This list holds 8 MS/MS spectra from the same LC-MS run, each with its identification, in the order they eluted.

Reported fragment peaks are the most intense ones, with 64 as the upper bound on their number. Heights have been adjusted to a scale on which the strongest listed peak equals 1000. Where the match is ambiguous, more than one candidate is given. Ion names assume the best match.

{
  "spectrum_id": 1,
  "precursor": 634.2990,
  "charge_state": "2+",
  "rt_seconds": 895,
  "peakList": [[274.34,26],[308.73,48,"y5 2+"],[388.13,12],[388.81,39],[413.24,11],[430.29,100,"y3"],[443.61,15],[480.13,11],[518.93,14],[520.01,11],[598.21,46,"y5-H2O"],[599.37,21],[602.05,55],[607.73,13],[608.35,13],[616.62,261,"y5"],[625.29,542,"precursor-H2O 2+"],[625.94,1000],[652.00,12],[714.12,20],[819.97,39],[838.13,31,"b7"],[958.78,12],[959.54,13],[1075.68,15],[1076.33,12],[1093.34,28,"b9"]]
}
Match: QYNMDADRVR
P(correct): 90%
Precursor error: +4.7 ppm
Protein: Trigger factor (tig, A0A2T5ILQ5)
Protein positions: 389-398
Order not fixed by the main ion series: Q1-D5, A6-D7, R8-V9

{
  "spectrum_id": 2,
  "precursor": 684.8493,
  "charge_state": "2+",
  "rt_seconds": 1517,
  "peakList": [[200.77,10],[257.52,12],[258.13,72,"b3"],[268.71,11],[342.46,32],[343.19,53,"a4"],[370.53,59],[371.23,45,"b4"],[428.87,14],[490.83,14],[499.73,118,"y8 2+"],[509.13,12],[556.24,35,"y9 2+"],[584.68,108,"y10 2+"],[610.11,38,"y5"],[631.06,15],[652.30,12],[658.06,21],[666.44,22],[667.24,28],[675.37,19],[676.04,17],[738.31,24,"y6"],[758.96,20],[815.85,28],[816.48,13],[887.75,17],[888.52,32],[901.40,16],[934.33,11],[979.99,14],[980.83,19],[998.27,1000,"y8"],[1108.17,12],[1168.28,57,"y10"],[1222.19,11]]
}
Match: SLGLPYQTTM(ox)NK
P(correct): 99%
Precursor error: +6.2 ppm
Protein: Amino acid ABC transporter substrate-binding protein (PAAT family) /amino acid ABC transporter membrane protein (PAAT family) (C8U37_12315, A0A2T5IBW2)
Protein positions: 624-635
Order not fixed by the main ion series: S1-L2, P5-Y6, T8-K12

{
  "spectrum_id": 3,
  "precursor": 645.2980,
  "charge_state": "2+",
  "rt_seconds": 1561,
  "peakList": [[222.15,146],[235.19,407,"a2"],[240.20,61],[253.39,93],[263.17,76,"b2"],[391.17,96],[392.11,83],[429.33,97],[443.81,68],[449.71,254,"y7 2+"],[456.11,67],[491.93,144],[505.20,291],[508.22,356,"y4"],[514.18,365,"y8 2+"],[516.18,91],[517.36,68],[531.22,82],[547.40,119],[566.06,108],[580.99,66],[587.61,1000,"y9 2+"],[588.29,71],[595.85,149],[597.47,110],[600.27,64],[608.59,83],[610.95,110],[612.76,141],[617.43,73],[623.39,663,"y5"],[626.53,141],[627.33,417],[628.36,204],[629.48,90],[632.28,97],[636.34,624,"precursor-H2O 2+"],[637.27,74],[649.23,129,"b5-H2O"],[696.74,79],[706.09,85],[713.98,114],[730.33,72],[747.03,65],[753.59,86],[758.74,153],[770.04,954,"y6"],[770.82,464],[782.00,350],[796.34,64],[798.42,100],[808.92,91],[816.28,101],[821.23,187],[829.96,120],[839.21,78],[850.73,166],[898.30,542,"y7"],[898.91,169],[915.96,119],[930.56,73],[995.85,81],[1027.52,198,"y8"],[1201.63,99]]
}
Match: DFEKFDTMTR
P(correct): 99%
Precursor error: +4.4 ppm
Protein: DEAD-box ATP-dependent RNA helicase CshA (cshA, A0A2T5IF61)
Protein positions: 223-232
Order not fixed by the main ion series: T7-R10

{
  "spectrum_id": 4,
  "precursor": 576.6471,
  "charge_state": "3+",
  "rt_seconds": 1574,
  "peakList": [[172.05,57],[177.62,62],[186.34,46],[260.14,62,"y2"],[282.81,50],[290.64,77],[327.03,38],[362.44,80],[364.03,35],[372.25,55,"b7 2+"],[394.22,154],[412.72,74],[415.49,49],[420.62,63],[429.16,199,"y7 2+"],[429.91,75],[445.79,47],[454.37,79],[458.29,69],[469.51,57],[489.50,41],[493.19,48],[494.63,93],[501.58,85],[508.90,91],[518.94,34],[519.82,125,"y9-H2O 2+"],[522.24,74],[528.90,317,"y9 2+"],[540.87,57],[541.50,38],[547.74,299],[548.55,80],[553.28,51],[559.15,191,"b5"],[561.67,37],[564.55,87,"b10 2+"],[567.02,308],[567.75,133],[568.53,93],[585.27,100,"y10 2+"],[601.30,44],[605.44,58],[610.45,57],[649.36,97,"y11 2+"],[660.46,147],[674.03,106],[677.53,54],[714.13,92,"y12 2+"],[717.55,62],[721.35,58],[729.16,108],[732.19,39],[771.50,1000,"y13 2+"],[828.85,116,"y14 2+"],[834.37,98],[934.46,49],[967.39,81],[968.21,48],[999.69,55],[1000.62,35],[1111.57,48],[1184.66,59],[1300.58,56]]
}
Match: ADDEQLAQEKLQVIK
P(correct): 99%
Precursor error: +5.4 ppm
Protein: phosphoglucomutase (alpha-D-glucose-1,6-bisphosphate-dependent) (C8U37_10249, A0A2T5IQ57)
Protein positions: 516-530
Order not fixed by the main ion series: E9-K10, L11-V13, I14-K15

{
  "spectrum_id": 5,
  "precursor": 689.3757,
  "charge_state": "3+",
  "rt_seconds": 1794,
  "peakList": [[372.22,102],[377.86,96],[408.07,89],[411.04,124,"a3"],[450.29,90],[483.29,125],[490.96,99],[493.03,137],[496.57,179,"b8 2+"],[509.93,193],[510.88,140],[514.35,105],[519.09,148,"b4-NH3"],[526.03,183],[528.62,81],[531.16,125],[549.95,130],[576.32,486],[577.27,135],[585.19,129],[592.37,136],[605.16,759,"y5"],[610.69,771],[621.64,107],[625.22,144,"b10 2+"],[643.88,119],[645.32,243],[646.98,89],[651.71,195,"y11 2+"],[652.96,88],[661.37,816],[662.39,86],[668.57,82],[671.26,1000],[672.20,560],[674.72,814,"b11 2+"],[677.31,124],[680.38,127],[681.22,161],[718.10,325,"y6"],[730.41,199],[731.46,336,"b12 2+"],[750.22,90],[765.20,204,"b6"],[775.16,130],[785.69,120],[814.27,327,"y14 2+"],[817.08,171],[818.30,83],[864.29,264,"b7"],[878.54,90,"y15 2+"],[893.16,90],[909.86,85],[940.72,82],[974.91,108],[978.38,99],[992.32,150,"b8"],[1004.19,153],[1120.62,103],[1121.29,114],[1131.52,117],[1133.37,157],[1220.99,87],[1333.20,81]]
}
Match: YFKPTQVQQEVIPM(ox)TLK
P(correct): 99%
Precursor error: +6.5 ppm
Protein: ATP-dependent RNA helicase DbpA (dbpA, A0A2T5IB93)
Protein positions: 24-40
Order not fixed by the main ion series: Y1-F2, P4-Q6, Q9-E10, P13-K17

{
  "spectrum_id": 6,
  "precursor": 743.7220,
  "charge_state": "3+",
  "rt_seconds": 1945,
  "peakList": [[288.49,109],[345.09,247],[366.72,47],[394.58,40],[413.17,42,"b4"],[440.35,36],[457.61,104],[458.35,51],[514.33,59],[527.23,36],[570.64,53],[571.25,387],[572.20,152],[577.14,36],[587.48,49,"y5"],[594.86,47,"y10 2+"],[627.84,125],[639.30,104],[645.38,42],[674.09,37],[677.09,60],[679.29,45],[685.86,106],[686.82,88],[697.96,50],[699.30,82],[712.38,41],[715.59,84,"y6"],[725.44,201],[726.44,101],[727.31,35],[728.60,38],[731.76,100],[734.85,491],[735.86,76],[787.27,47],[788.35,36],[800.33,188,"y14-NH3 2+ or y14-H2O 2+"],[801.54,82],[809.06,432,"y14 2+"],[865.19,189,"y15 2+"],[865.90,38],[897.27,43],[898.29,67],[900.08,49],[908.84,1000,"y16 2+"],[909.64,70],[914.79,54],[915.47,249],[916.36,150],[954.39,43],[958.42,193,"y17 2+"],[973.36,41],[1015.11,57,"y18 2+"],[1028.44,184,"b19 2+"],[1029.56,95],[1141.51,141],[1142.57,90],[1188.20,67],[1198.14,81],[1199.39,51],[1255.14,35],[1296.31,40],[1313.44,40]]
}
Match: EALVSLEGNQEENTKALLDR
P(correct): 90%
Precursor error: +7.0 ppm
Protein: Ferrous iron transport protein B (C8U37_10876, A0A2T5IL21)
Protein positions: 185-204
Order not fixed by the main ion series: E1-A2, E7-Q10, E11-T14, A16-D19

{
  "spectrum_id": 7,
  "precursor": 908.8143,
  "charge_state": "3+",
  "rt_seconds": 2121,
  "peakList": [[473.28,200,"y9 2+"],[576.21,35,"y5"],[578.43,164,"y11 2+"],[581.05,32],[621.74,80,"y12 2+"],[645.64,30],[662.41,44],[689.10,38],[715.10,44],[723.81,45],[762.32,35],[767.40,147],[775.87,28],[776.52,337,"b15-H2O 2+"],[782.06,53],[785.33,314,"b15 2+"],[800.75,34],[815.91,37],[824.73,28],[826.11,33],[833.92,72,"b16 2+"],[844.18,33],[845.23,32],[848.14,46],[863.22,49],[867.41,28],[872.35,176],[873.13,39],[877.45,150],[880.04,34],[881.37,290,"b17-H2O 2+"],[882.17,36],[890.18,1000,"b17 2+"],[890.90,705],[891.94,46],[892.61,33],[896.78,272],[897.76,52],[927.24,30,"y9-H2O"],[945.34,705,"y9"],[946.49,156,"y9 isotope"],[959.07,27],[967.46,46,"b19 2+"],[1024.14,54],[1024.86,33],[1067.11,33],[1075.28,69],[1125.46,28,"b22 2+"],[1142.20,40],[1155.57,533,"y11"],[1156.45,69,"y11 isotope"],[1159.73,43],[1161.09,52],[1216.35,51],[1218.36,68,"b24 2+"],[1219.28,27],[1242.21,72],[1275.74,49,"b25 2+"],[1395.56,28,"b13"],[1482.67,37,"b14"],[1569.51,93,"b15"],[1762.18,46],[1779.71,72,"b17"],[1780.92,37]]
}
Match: QISIHPGDTVIFSSSPIPGNTTSVNR
P(correct): 99%
Precursor error: +12.2 ppm
Protein: Ribonuclease J (rnj, A0A2T5IRA8)
Protein positions: 320-345
Order not fixed by the main ion series: Q1-S13, P18-G19, N20-T21, S23-V24

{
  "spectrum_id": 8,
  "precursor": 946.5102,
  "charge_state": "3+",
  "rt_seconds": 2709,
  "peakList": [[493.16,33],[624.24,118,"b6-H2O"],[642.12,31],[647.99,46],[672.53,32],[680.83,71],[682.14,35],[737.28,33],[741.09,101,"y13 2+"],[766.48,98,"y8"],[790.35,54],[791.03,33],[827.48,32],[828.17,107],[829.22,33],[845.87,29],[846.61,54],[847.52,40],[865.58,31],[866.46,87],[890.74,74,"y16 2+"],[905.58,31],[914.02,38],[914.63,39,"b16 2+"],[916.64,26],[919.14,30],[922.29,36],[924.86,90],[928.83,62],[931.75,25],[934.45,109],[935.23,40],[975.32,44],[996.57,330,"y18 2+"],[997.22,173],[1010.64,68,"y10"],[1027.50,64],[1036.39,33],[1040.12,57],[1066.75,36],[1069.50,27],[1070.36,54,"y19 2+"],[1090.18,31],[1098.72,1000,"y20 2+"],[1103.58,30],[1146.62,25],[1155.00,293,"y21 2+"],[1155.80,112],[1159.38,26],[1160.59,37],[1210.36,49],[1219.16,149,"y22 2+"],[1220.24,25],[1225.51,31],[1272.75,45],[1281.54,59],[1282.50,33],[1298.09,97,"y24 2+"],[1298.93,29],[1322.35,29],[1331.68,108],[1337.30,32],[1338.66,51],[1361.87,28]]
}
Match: ELGTQLGM(ox)PDSIVWRQPFPGPGLGIR
P(correct): 90%
Precursor error: +13.9 ppm
Protein: GMP synthase [glutamine-hydrolyzing] (guaA, A0A2T5IMV0)
Protein positions: 378-403
Order not fixed by the main ion series: E1-L2, G3-T4, P9-D10, S11-V13, W14-Q16, P17-F18, P19-R26

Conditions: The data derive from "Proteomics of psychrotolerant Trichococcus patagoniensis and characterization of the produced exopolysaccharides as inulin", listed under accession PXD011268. Source species: Trichococcus patagoniensis. Sample conditions: strain: DSM 18806T; material: cells; treatment: growth at 0 °C; extract: French press lysate, in-gel tryptic digest; fraction: gel slice b. The proteins were cleaved with trypsin. Acquisition details: instrument LTQ Orbitrap, fragmentation CID. Fragment tolerance: 0.5 m/z.